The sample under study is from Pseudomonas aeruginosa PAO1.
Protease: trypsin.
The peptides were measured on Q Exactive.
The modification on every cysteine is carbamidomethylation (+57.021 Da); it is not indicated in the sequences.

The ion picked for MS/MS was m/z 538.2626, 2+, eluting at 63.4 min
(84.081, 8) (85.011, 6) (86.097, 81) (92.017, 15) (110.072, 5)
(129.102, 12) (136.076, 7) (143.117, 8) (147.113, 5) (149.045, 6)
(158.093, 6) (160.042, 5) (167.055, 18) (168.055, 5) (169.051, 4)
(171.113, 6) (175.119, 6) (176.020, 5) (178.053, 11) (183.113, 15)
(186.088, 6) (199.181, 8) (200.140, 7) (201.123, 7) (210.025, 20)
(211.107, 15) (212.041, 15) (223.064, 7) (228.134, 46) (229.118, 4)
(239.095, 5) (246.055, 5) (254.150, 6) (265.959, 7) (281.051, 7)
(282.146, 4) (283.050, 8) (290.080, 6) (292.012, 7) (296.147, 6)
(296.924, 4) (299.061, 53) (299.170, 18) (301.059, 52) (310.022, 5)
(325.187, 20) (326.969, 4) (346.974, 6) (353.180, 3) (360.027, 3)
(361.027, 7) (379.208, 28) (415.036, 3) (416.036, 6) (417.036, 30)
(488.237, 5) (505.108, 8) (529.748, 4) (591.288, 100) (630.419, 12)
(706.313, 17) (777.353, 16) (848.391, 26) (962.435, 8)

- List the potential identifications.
  LNAADPDFGR (very high, 99%)

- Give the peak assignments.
  86.097  imm L/I
158.093  y1-NH3
175.119  y1
186.088  internal NA
200.140  a2
211.107  b2-NH3
228.134  b2
282.146  b3-NH3
296.147  y5²⁺
299.170  b3
353.180  b4-NH3
379.208  y3
529.748  parent-NH3²⁺
591.288  y5
706.313  y6
777.353  y7
848.391  y8
962.435  y9

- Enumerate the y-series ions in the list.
  y1, y3, y5, y6, y7, y8 and y9.

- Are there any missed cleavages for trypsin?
  No missed sites.

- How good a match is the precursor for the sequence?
  Error +1.1 ppm vs. calculated m/z 538.2620.